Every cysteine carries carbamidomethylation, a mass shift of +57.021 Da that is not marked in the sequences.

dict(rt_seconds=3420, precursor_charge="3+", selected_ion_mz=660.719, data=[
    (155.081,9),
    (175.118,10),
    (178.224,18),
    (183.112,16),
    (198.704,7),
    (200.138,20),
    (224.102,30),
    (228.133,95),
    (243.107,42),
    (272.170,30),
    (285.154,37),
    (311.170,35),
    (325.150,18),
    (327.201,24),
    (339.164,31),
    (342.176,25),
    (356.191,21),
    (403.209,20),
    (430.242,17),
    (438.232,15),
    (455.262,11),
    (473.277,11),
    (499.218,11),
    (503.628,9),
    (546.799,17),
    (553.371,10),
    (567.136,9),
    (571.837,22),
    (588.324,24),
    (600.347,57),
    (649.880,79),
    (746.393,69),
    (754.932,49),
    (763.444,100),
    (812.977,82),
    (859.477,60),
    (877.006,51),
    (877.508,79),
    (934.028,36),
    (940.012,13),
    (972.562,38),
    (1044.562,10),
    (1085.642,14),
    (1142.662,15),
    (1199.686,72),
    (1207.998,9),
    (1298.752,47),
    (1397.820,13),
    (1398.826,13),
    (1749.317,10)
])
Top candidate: INGAVQVVGGLLLASGKMPR [very strong, 99%]
Mods: none; Monoisotopic mass: 1979.1350 Da; Bonds covered: 17 of 19; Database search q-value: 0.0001; Organism: Mycolicibacterium smegmatis; Measured neutral mass: 1979.135 Da; Residues whose order the peaks leave open: A14-S15, G16-K17
Ion assignments: y1 at 175.12 | y2 at 272.17 | y3 at 403.21 | y5 at 588.32 | y7 at 746.39 | y8 at 859.48 | y8(2+) at 430.24 | y9 at 972.56 | y10 at 1085.64 | y11 at 1142.66 | y11(2+) at 571.84 | y12 at 1199.69 | y12(2+) at 600.35 | y13 at 1298.75 | y13(2+) at 649.88 | y14 at 1397.82 | y15(2+) at 763.44 | y16(2+) at 812.98 | y18(2+) at 877.01 | y19(2+) at 934.03 | b2 at 228.13 | b3 at 285.15 | b4 at 356.19 | b5 at 455.26 | y15-NH3(2+) at 754.93 | b4-NH3 at 339.16 | b5-NH3 at 438.23 | a2 at 200.14 | NGA internal at 243.11 | VQV internal at 327.20 | NGAV internal at 342.18 | y18(2+) iso1 at 877.51 | y14 iso1 at 1398.83

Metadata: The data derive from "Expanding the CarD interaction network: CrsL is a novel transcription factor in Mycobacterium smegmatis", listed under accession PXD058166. In terms of species, the sample is from Mycolicibacterium smegmatis. Sample details: material: cells; genotype: ApeB-FLAG; treatment: anhydrotetracycline induction; dose: 10 ng/mL anhydrotetracycline; time: stationary phase (24 h); medium: Middlebrook 7H9 with 0.2% glycerol and 0.05% Tween 80; extract: anti-FLAG immunoprecipitation eluate. Digested with trypsin. MS instrument: Orbitrap Fusion Lumos | fragmentation: HCD.